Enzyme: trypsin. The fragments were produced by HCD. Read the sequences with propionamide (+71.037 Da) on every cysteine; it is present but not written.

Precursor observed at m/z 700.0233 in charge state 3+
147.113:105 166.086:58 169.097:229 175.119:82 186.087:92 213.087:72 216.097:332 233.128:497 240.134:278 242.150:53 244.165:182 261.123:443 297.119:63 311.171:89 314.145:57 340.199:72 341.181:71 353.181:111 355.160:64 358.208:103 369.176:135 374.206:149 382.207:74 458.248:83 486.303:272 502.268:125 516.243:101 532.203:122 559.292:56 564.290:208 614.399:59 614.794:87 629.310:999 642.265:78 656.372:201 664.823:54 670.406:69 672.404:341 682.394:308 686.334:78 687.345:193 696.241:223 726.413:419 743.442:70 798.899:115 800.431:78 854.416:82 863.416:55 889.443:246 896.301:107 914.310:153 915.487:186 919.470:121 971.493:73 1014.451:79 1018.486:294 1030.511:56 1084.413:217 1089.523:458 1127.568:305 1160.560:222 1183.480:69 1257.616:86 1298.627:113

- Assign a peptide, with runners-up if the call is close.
    PYLQGQIGNPDGDEKPNKK	0.99

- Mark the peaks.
  y1	147.113
y4	486.303
y5	614.399
y6	743.442
y8	915.487
y8++	458.248
y9	1030.511
y10	1127.568
y10++	564.290
y12	1298.627
y15++	798.899
y17++	919.470
b2	261.123
b3	374.206
b4	502.268
b5	559.292
b6	687.345
b7	800.431
b9	971.493
y6-NH3	726.413
y16-NH3++	854.416
a2	233.128
internal QGQ	314.145
internal KPN	340.199
internal IGNP	382.207